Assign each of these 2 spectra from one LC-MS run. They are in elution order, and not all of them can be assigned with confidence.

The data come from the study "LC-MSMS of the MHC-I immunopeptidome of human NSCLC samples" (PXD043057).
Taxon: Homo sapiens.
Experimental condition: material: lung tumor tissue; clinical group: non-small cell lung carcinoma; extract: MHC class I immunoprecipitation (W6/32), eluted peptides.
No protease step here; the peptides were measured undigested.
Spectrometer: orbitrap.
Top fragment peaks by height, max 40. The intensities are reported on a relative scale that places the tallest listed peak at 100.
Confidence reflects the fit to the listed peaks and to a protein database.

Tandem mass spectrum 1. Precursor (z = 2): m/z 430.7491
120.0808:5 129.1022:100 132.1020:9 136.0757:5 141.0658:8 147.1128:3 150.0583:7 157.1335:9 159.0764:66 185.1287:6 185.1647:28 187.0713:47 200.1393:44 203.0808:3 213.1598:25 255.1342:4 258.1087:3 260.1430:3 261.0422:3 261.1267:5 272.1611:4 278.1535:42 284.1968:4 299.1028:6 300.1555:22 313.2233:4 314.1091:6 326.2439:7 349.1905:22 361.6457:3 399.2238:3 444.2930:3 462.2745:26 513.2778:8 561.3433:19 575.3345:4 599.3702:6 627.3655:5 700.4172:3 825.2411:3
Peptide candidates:
1. DALVLAKM, high, 95%
Mods: none | Formula: C38H69N9O11S | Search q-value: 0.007 | Taxon: Homo sapiens
Peak assignments:
a2+ 159.08
b2+ 187.07
int(AK) 200.14
y2+ 278.15
int(LV-CO) 185.16
y4+ 462.27
int(LV) 213.16
b3+ 300.16
y3+ 349.19
y5+ 561.34
int(AL-CO) 157.13
int(LVL) 326.24
y1+ 150.06
int(AL) 185.13
y2-NH3+ 261.13
int(ALV) 284.20
int(LAK) 313.22
a3+ 272.16
b4+ 399.22
y2-H2O+ 260.14

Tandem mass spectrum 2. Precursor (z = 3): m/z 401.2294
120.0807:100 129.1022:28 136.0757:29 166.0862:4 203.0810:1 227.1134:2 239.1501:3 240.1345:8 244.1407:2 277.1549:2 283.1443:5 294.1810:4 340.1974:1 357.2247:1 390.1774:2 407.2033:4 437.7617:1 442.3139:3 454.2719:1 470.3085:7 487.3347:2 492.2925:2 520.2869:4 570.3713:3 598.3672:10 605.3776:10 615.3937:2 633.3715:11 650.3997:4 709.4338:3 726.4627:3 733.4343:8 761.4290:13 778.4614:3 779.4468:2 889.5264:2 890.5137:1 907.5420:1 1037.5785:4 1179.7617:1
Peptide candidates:
1. KFRSIFKEF, low, 45%
2. RSLGLALTHSF, very low, 20%
3. something unlisted, very low, 35%
The evidence is split between these peptides.
Peak assignments (first sequence):
immonium F 120.08
y1+ 166.09
b7-H2O+ 889.53
b6+ 779.45
int(RSI) 357.22
b7-NH3+ 890.51
b7++ 454.27
b7+ 907.54